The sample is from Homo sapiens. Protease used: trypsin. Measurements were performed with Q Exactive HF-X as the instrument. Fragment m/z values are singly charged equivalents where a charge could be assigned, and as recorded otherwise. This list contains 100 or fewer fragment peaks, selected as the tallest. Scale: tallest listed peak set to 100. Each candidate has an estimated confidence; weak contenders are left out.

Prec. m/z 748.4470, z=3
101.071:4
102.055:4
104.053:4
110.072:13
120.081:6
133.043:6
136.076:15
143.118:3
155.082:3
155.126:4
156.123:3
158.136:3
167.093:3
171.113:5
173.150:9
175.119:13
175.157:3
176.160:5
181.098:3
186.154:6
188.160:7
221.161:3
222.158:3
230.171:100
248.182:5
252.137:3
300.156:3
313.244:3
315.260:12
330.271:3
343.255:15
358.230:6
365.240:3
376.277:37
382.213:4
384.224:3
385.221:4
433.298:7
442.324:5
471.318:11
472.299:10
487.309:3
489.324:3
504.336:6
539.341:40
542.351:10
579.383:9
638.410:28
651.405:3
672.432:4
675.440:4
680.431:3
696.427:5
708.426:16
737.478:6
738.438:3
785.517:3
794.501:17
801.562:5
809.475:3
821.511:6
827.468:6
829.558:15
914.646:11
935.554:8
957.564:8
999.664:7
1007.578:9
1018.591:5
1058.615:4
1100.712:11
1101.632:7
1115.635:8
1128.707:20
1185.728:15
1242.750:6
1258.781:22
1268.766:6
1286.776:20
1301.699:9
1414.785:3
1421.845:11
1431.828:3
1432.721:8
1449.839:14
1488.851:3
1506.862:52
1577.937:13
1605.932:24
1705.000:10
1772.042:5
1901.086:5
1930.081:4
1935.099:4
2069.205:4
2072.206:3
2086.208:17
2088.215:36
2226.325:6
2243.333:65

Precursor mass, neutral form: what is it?
2242.319 Da, calculated as (m/z − 1.00728) × 3.

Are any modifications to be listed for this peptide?
Modified: yes (a TMT 6/10/11-plex tag on the N-terminus, a TMT 6/10/11-plex tag on K3 and a TMT 6/10/11-plex tag on K14).

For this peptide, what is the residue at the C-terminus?
Lysine (K)

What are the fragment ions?
- 376.277: y1+ +K[TMT6plex]
- 539.341: y2+ +Y
- 638.410: y3+ +V
- 737.478: y4+ +V
- 794.501: y5+ +G
- 957.564: y6+ +Y
- 1058.615: y7+ +T
- 1115.635: y8+ +G
- 1301.699: y10+ +GE
- 1414.785: y11+ +I
- 1772.042: y12+ +K[TMT6plex]
- 1901.086: y13+ +E
- 343.255: b1+ +[TMT6plex]-I
- 472.299: b2+ +E
- 829.558: b3+ +K[TMT6plex]
- 999.664: b5+ +IG
- 1128.707: b6+ +E
- 1185.728: b7+ +G
- 1286.776: b8+ +T
- 1449.839: b9+ +Y
- 1506.862: b10+ +G
- 1605.932: b11+ +V
- 1705.000: b12+ +V
- 1268.766: b8-H2O+
- 1431.828: b9-H2O+
- 1488.851: b10-H2O+
- 315.260: a1+
- 801.562: a3+
- 1100.712: a6+
- 1258.781: a8+
- 1421.845: a9+
- 1577.937: a11+
- 2243.333: parent+
- 143.118: internal IG-CO
- 171.113: internal IG
- 300.156: internal IGE
- 487.309: internal EK[TMT6plex]
- 102.055: imm. E
- 136.076: imm. Y
- 230.171: whole tag

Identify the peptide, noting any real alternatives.
[TMT6plex]-IEK[TMT6plex]IGEGTYGVVYK[TMT6plex] (very high, 99%)